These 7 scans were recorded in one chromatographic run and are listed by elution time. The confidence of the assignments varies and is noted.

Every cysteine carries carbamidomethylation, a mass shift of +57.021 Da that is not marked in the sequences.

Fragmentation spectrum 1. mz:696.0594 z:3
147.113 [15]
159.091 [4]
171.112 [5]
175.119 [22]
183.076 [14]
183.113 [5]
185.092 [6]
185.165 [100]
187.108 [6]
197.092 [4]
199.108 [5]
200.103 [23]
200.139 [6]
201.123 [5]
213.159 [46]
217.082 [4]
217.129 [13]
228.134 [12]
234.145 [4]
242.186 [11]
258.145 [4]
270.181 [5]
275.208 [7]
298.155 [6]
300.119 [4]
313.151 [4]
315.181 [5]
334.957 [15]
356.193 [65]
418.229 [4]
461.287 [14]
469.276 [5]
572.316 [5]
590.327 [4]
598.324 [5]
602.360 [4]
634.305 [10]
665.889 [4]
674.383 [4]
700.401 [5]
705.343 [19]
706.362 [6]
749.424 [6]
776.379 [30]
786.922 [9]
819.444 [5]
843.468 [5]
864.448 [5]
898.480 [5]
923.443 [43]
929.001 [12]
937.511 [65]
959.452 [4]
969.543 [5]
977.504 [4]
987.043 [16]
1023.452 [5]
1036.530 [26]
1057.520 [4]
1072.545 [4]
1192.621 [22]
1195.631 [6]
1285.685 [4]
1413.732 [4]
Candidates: unidentified

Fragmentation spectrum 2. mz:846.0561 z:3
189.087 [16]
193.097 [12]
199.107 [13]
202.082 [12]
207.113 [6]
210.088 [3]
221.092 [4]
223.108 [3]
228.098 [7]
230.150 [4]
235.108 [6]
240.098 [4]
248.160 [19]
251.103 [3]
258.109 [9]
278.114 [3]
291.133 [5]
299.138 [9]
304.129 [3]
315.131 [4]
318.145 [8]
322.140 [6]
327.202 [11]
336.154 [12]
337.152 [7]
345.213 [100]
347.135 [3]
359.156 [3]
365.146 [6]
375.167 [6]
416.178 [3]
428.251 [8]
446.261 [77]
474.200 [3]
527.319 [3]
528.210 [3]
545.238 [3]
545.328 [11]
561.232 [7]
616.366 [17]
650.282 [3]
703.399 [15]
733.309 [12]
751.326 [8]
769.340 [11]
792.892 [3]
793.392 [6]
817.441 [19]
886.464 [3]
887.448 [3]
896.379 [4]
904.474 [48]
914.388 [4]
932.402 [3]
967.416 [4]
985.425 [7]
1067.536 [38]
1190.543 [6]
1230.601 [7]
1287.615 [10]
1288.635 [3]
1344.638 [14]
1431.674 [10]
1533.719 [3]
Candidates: unassigned

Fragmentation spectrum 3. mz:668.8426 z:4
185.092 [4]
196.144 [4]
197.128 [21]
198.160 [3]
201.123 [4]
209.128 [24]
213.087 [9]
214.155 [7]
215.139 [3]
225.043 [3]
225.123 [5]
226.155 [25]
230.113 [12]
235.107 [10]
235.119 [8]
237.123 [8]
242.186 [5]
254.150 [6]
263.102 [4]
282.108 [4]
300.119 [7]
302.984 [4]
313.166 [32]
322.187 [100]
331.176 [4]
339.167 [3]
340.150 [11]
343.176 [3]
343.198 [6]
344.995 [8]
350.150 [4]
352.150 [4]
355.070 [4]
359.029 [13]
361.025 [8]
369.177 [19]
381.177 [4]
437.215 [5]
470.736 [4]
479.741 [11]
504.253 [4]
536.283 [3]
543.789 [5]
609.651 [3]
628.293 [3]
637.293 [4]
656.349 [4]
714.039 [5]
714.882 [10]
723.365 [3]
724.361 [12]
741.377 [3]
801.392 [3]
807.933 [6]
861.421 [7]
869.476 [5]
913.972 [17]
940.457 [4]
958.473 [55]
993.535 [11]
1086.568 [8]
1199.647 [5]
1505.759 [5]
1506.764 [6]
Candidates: none found

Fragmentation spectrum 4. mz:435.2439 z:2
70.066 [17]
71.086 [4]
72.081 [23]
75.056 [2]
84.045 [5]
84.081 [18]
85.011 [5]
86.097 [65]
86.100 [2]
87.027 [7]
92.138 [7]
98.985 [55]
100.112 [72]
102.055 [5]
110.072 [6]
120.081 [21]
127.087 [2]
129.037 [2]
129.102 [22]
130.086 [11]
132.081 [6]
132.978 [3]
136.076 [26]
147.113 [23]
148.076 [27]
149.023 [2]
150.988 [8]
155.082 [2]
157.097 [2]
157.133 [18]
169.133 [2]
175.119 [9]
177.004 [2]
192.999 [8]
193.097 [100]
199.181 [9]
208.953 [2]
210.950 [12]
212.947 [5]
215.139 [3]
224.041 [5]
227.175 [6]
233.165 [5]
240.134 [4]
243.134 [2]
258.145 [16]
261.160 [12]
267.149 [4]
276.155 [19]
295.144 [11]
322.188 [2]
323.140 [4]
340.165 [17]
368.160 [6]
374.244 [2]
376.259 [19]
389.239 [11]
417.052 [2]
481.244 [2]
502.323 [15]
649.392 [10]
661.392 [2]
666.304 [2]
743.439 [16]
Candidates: unidentified

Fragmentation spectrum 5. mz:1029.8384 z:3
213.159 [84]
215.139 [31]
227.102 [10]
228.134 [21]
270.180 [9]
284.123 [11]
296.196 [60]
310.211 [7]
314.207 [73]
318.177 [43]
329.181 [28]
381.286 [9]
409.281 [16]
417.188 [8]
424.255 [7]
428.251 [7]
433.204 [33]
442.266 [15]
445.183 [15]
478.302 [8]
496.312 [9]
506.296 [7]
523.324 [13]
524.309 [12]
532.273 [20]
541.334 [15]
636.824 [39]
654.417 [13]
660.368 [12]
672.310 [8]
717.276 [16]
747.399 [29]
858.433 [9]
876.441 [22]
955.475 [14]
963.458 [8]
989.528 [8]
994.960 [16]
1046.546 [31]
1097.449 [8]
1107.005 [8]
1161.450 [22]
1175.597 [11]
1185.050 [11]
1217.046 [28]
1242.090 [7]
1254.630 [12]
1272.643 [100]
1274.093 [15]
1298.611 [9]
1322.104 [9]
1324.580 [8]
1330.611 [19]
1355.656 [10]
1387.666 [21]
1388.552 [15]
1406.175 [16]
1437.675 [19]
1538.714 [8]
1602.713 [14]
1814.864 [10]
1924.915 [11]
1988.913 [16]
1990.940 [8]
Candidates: unknown

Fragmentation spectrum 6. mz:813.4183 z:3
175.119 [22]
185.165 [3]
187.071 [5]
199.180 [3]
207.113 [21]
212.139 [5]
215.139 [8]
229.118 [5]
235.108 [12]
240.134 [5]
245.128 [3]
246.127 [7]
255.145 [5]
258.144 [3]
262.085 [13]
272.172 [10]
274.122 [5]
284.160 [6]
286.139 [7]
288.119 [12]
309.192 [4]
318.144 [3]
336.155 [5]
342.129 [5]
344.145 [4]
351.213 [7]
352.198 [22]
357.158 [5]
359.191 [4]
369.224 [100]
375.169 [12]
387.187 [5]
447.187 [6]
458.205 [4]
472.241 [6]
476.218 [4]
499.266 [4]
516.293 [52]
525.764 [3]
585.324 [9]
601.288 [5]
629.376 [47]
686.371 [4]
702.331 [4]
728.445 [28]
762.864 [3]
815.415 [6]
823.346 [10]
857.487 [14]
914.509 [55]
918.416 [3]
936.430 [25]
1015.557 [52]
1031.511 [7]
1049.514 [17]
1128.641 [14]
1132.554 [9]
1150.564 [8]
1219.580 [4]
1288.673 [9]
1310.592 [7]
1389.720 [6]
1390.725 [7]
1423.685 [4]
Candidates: no confident match

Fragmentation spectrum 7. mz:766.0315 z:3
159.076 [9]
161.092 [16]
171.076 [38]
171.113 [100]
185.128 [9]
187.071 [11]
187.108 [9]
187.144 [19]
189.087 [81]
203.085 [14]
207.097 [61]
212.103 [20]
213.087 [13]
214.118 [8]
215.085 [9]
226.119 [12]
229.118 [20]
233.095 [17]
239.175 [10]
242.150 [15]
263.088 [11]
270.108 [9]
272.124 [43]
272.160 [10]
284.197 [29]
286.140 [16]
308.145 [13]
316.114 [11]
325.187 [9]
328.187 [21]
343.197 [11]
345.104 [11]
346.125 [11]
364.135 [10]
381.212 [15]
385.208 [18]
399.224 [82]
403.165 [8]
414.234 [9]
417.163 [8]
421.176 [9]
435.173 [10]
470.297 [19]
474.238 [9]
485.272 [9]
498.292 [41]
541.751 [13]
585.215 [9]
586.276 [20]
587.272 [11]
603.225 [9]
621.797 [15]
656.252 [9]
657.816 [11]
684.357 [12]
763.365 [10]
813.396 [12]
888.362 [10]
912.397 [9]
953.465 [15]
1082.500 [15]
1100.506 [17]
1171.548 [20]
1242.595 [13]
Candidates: no peptide assigned

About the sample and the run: The analysed material came from Roseburia intestinalis L1-82. The study asks how the gut Firmicute Roseburia intestinalis degrades dietary β-mannans. Cultures grown on YCFA with glucose or acetylated galactoglucomannan (AcGGM) as sole carbon source were compared by label-free proteomics of gel-fractionated proteins. Digest: trypsin. Acquisition: HCD on Q Exactive.